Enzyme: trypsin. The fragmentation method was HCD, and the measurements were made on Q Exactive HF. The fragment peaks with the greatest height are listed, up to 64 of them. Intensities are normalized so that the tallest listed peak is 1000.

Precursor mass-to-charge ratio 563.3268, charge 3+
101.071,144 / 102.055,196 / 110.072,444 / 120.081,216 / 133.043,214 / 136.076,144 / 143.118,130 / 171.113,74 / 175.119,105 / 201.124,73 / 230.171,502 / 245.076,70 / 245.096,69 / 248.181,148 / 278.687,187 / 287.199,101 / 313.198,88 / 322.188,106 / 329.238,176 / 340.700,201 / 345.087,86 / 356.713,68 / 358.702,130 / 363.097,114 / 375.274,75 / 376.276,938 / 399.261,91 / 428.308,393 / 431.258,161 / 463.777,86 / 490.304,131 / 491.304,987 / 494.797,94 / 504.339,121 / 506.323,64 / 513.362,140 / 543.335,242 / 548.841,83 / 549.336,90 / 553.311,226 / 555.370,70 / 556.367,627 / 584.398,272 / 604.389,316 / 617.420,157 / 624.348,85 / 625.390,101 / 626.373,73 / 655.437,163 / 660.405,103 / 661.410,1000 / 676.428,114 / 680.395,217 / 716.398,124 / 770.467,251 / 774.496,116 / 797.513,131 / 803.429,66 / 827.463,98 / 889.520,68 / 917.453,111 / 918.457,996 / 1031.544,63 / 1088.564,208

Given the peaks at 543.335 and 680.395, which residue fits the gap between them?
A residue mass of 137.059, that of histidine (H), matches the observed gap of 137.060.

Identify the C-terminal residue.
K, that is, lysine.

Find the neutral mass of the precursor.
1686.959 Da, i.e. (m/z − 1.00728) × 3.

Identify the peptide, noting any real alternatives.
[+229.1629]-ALEHFPM[+15.9949]LQK[+229.1629]
Est. probability: 99%

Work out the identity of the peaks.
  101.071 Imm-Q
  102.055 Imm-E
  110.072 Imm-H
  120.081 Imm-F
  230.171 intact tag
  340.700 b4(2+)
  376.276 y1
  399.261 y5-64(2+)
  431.258 y5(2+)
  504.339 y2
  543.335 b3
  617.420 y3
  680.395 b4
  797.513 y5-64
  827.463 b5